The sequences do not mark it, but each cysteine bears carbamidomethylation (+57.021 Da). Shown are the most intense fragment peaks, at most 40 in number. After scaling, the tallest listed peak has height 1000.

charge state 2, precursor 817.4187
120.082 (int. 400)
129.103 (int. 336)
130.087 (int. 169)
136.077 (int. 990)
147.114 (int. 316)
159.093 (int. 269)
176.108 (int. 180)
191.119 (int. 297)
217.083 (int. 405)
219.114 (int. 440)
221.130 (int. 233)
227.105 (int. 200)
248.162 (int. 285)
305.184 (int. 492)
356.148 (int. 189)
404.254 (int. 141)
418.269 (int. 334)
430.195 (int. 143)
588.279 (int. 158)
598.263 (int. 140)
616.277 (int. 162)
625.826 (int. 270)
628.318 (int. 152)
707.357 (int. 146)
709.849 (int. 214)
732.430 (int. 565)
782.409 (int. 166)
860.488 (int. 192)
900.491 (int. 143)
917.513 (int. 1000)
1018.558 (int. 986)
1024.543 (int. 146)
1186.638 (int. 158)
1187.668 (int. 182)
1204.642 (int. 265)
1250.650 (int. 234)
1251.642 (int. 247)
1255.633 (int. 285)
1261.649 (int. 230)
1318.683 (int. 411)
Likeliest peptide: TDVGGWTGQGGSILGTK 0.99
Formula: C70H112N20O25 | Bond coverage: 11 of 16
Peak assignments: y(1)-H2O+ at 129.103, y(1)-NH3+ at 130.087, y(1)+ at 147.114, immonium W at 159.093, b(2)+ at 217.083, y(2)+ at 248.162, y(3)+ at 305.184, y(4)+ at 418.269, b(5)+ at 430.195, a(6)+ at 588.279, b(6)-H2O+ at 598.263, b(6)+ at 616.277, y(8)+ at 732.430, y(9)+ at 860.488, y(10)-NH3+ at 900.491, y(10)+ at 917.513, y(11)+ at 1018.558, y(12)-H2O+ at 1186.638, y(12)+ at 1204.642, y(14)+ at 1318.683

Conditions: The biological material was derived from Homo sapiens. Acquired with HCD fragmentation.